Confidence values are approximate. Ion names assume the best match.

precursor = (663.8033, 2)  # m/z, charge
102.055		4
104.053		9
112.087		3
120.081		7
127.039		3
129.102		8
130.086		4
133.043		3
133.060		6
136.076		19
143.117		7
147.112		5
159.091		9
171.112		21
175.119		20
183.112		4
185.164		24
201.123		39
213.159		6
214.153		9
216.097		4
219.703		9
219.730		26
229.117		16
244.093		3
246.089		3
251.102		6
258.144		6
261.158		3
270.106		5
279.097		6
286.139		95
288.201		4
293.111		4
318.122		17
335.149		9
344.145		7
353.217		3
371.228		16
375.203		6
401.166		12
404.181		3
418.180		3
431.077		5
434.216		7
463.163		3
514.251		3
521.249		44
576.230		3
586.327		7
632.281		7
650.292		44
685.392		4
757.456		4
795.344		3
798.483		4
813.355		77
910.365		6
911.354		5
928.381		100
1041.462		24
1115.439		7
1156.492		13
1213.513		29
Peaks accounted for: 175.119 = y1+, 335.149 = y2+, 434.216 = y3+, 521.249 = y4+, 650.292 = y5+, 813.355 = y6+, 928.381 = y7+, 1041.462 = y8+, 1156.492 = y9+, 1213.513 = y10+, 171.112 = b2+, 286.139 = b3+, 514.251 = b5+, 318.122 = y2-NH3+, 632.281 = y5-H2O+, 795.344 = y6-H2O+, 910.365 = y7-H2O+, 911.354 = y7-NH3+, 143.117 = a2+, 258.144 = a3+, 201.123 = internal-DI-CO, 229.117 = internal-DI, 251.102 = internal-DY-CO, 279.097 = internal-DY, 293.111 = internal-YE, 344.145 = internal-DID, 401.166 = internal-GDID, 102.055 = imm. E, 112.087 = imm. R-NH3, 133.043 = imm. C(cam), 136.076 = imm. Y
Assignment: LGDIDYESVC[Carbamidomethyl]R (prob. 99%)
Chemical formula: C55H87N15O21S; Monoisotopic mass: 1325.5922 Da; Mass error: -0.1 ppm; Share of listed intensity explained: 75%; Cleavages seen: 10 of 10; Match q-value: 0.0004; Protein match: 26S protease regulatory subunit 10B, putative (PF3D7_1306400, Q8IEQ1); Location: 327-337; Order not shown by the fragments: none

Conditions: Sampled organism(s): Plasmodium falciparum 3D7. Conditions of this sample: treatment: Myc-Trap immunoprecipitation; extract: anti-Myc immunoprecipitate eluate. Digest: trypsin. The peptide ions were fragmented by HCD; the mass spectrometer was Q Exactive HF.